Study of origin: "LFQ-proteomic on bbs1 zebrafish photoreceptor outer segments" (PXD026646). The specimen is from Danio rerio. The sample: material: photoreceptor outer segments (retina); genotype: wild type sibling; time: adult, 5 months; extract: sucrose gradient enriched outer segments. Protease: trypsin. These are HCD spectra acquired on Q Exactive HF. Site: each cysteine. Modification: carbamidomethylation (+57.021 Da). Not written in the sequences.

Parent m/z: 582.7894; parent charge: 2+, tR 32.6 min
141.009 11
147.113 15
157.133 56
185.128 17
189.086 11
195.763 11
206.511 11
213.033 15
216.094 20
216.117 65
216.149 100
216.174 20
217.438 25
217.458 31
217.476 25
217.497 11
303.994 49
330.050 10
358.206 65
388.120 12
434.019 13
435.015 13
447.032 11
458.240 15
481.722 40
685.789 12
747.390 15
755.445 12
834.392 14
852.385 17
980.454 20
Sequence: AIQEM(ox)AFPNK
How sure: 90%
Mods: oxidation on M5
Precursor mass error: -0.2 ppm
Cleavages seen: 4 of 9
Taxon: Danio rerio
Fragment matches: 147.11 y1 | 157.13 a2 | 185.13 b2 | 358.21 y3 | 481.72 y8-H2O^2 | 834.39 y7-H2O | 852.39 y7 | 980.45 y8